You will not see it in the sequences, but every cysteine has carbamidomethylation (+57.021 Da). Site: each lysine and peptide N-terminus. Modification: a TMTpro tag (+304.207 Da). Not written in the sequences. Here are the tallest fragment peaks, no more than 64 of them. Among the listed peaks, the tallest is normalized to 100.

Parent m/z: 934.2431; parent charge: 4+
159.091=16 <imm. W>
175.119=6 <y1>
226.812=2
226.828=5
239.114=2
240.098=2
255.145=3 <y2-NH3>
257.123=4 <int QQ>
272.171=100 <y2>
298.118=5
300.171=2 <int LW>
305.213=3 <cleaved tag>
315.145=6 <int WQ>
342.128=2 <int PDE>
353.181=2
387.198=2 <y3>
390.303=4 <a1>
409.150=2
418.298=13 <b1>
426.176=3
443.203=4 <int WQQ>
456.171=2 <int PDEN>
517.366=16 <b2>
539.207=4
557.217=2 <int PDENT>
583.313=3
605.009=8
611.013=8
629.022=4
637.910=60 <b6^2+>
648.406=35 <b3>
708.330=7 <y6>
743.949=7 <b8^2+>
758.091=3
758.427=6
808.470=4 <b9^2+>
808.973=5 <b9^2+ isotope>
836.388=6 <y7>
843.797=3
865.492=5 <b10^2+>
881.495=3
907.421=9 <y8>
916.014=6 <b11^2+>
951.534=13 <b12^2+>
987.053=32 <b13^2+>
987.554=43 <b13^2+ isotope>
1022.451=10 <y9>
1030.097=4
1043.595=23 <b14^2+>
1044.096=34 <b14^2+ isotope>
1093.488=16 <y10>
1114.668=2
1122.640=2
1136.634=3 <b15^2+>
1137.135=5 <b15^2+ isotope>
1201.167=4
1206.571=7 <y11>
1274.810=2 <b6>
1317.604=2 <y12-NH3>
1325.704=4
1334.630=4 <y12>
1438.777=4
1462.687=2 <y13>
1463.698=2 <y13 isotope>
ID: IVMPPKPDENTAALWQQLADAQSSFDPR, 0.99
PTMs: only the fixed ones; Calculated mass: 3732.9431 Da; Error: +0.1 ppm; Share of listed intensity explained: 86%; Bonds covered: 22 of 27; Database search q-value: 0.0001

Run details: The peptides result from digestion with trypsin. The mass spectrometer was Orbitrap Fusion Lumos.